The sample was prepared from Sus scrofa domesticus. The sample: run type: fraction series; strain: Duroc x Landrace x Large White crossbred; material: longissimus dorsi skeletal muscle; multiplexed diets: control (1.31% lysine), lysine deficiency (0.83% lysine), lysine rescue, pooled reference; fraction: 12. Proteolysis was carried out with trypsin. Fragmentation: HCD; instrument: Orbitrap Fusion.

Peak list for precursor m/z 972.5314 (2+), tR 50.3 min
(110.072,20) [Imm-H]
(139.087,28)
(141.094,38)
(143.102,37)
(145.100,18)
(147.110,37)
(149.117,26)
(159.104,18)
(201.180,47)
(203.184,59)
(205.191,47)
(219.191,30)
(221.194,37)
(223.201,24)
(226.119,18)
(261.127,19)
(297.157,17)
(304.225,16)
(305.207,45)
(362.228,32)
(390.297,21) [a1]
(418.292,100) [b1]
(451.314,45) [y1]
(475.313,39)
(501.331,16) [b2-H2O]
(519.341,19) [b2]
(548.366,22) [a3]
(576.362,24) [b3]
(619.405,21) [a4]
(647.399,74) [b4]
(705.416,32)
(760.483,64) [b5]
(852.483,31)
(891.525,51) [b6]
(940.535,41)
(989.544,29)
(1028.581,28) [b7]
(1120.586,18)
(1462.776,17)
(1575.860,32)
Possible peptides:
1. [+304.2054]-LTGAIMHYGNMK[+304.2054]	possible, 45%
2. [+304.2054]-LTGAIMHFGNM[+15.9949]K[+304.2054]	possible, 45%
The evidence is split between these peptides.